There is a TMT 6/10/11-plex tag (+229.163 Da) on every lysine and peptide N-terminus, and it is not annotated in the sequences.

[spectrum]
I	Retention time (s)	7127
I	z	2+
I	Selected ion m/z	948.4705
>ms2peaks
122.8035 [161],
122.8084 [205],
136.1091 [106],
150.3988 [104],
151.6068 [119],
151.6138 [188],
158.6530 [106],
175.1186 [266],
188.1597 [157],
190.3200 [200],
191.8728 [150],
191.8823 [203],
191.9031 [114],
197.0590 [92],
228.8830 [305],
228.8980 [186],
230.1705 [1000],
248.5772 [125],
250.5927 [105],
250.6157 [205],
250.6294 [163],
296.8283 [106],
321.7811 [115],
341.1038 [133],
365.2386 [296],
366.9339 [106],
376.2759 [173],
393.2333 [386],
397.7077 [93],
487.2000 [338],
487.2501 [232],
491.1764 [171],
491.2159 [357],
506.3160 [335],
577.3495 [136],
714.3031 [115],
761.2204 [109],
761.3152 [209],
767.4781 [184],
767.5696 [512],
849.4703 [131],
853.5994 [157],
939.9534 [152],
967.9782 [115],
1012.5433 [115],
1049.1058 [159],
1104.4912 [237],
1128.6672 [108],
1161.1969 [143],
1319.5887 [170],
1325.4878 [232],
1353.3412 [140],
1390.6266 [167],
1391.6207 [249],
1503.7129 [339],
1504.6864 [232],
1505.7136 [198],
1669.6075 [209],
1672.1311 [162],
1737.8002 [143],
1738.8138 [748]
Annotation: y1 (175.12) | intact tag (230.17) | a1 (365.24) | b1 (393.23) | b2 (506.32) | b3 (577.35) | y6 (714.30) | b6 (849.47) | p-NH3²⁺ (939.95) | b7 (1012.54) | y10 (1104.49) | y12 (1319.59) | y13 (1390.63) | y13+i (1391.62) | y14 (1503.71)
Rank 1: YLASQGYAVMGMGYR
Estimated confidence: 99%
Mods: only the fixed ones
Chemical formula: C82[13C]4H131N20[15N]O23S2
Mass error: -0.4 ppm
Backbone bonds with an ion: 8 of 14
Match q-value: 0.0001
Protein match: Alpha/beta hydrolase (BWR10_14190, A0A0E3CNF6)
Position in protein: 91-105
Protein's organism: Lacticaseibacillus rhamnosus
Precursor neutral mass: 1894.926 Da
Order not shown by the fragments: S4-Q5, A8-V9, M10-Y14

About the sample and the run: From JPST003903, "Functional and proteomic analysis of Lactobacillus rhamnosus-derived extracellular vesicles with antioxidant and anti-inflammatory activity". Species: Lacticaseibacillus rhamnosus. Proteins were proteolysed with trypsin. MS/MS fragmentation: HCD.